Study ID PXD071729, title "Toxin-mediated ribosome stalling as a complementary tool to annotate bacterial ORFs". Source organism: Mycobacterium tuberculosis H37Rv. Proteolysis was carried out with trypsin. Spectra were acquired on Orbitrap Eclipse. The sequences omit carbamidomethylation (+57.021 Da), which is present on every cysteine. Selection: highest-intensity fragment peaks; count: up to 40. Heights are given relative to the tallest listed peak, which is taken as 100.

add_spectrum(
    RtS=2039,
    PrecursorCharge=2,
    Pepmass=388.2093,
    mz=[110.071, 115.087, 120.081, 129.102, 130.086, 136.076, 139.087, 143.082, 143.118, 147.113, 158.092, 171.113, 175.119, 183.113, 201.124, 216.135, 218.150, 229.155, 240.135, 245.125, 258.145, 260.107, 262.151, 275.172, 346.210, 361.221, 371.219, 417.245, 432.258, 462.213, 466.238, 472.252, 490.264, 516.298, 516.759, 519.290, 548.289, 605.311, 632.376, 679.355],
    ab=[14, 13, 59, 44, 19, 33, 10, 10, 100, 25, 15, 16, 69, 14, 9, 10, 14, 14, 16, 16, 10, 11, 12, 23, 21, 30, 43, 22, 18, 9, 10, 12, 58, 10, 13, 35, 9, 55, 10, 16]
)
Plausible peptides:
1. GLGMAAGAK	very strong, 99%
Modifications: none
Molecular formula: C32H58N10O10S
Bonds covered: 7 of 8
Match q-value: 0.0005
Residues the ladder does not order: G1-L2
Annotation:
129.10 y1-H2O
130.09 y1-NH3
143.12 a2
147.11 y1
171.11 b2
201.12 y2-NH3
218.15 y2
258.15 y3-NH3
260.11 internal GMA
275.17 y3
346.21 y4
417.25 y5
548.29 y6
605.31 y7